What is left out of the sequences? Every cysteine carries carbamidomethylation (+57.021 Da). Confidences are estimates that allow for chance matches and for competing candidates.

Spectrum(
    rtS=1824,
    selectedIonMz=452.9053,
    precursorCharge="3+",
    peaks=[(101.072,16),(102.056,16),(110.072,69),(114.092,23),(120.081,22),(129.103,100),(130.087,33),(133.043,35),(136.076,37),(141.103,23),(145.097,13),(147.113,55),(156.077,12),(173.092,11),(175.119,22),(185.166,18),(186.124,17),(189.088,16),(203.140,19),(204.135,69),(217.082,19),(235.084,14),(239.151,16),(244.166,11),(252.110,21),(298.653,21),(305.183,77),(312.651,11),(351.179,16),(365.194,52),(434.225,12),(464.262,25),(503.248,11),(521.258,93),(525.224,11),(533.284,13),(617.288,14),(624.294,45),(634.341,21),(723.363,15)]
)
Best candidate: LNHVCVISETGK
Confidence: 0.99
Modifications: only the fixed ones; Elemental formula: C57H97N17O19S; Error: +5.4 ppm; Cleavages seen: 9 of 11; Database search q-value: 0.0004
Fragment assignments: 147.113 is y1, 204.135 is y2, 305.183 is y3, 434.225 is y4, 521.258 is y5, 634.341 is y6, 365.194 is b3, 464.262 is b4, 624.294 is b5, 312.651 is b5 2+, 723.363 is b6, 129.103 is y1-H2O, 130.087 is y1-NH3, 186.124 is y2-H2O, 503.248 is y5-H2O, 189.088 is int. SE-CO, 217.082 is int. SE, 252.110 is int. NH, 351.179 is int. NHV, 102.056 is E immonium, 110.072 is H immonium, 133.043 is C(cam) immonium

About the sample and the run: Sample: Equus caballus. Sample details: material: synovial fluid; extract: ProteoMiner depleted. The enzyme used for digestion was trypsin. Spectra from Q Exactive.